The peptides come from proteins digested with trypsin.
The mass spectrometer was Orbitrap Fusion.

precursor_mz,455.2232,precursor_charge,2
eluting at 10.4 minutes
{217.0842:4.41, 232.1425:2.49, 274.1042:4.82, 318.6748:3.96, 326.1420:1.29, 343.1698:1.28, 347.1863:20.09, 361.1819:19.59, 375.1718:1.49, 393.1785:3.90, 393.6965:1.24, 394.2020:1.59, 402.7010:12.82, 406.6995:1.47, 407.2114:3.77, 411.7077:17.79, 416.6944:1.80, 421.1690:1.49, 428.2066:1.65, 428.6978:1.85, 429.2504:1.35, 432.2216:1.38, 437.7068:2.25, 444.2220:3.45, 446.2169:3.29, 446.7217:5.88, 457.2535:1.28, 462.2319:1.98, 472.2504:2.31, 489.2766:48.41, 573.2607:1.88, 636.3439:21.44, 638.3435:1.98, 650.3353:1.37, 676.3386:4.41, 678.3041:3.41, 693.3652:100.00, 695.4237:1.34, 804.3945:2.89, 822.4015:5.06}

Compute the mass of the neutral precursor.
908.432 Da, the result of (m/z minus 1.00728) times 2.

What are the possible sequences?
SEGFKEGR, secure, 99%

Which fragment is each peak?
y2 = 232.1425, y3 = 361.1819, y4 = 489.2766, y5 = 636.3439, y5++ = 318.6748, y6 = 693.3652, y6++ = 347.1863, y7 = 822.4015, y7++ = 411.7077, b2 = 217.0842, b3 = 274.1042, b4 = 421.1690, b6 = 678.3041, y3-H2O = 343.1698, y4-NH3 = 472.2504, y6-NH3 = 676.3386, y7-H2O = 804.3945, y7-H2O++ = 402.7010, a4 = 393.1785, p-H2O++ = 446.2169, internal-EGFK = 462.2319

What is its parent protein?
Small ribosomal subunit protein uS3 (rpsC, A0A1G5J7G8, Flavobacterium anhuiense), residues 164 to 171.

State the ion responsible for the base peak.
The annotation at m/z 693.3652 is y6, which stands for the last 6 residues (GFKEGR), charge 1+.